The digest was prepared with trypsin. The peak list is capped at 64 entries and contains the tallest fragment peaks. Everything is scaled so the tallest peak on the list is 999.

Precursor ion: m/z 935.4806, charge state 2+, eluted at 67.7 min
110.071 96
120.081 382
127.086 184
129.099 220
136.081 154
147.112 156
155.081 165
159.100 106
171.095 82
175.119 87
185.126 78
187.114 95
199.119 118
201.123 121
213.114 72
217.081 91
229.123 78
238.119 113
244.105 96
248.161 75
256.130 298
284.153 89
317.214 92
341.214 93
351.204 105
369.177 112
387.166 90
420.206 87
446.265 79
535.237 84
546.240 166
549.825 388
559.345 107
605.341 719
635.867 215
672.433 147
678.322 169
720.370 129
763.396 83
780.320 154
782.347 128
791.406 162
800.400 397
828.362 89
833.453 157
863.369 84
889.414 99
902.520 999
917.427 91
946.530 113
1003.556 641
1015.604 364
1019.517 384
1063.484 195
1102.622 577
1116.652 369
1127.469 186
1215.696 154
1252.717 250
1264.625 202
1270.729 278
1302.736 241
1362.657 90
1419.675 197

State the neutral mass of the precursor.
It comes to 1868.947 Da, via (m/z − 1.00728) × 2.

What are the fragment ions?
ion	m/z
y1	175.119
y5	605.341
y6	720.370
y7	833.453
y8	946.530
y9	1003.556
y10	1102.622
y11	1215.696
y12	1302.736
b2	217.081
b13	1362.657
b10-H2O	1019.517

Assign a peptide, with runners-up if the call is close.
SETSYSIVGLIDPVAYR
Assignment confidence: 0.99

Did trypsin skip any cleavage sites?
None present.